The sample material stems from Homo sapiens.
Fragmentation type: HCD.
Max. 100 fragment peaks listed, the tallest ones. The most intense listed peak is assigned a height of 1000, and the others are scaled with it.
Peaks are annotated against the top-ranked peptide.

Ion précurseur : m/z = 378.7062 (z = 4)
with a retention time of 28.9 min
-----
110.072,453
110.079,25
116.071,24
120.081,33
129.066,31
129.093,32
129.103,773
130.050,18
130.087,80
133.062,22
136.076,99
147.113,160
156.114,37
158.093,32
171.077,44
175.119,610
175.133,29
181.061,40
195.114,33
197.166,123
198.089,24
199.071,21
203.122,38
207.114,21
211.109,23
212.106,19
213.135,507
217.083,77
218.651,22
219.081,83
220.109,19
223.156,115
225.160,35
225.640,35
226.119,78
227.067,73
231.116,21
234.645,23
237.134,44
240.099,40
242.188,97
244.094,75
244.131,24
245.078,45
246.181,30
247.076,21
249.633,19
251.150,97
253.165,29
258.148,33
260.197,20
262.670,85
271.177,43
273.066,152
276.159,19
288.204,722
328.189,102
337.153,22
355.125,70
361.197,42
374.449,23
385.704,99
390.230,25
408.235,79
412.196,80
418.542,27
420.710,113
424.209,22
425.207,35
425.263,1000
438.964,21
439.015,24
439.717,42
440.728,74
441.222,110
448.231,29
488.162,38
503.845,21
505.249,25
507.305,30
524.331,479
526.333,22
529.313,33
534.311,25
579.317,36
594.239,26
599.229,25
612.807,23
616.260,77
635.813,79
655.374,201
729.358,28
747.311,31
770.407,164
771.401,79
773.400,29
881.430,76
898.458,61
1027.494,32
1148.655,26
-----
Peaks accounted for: y1 = 175.119, y2 = 288.204, y3 = 425.263, y3^2 = 213.135, y4 = 524.331, y4^2 = 262.670, y5 = 655.374, y5^2 = 328.189, y6 = 770.407, y6^2 = 385.704, y7 = 898.458, y8 = 1027.494, y10^2 = 635.813, y10^3 = 424.209, b2 = 242.188, b10^2 = 612.807, y1-17 = 158.093, y2-17 = 271.177, y3-17 = 408.235, y4-17 = 507.305, y7-17 = 881.430, y7-18^2 = 440.728, y7-17^2 = 441.222, y8-18^2 = 505.249, b2-17 = 225.160, b4-17^2 = 234.645, b7-17^2 = 420.710, prec-17^4 = 374.449, internal MV-28 = 203.122, internal DE-28 = 217.083, internal DM-28 = 219.081, internal HI-28 = 223.156, internal DE-18 = 227.067, internal MV = 231.116, internal VH = 237.134, internal QD = 244.094, internal KD = 244.131, internal DE = 245.078, internal DM = 247.076, internal HI = 251.150, internal DEQD = 488.162, Imm-H = 110.072
Best hit: KIKDEQDMVHIR, very high, 99%
Modifications: none | Formula: C64H110N20O20S | Observed mass: 1510.796 Da | Order not fixed by the main ion series: K1-I2, K3-D4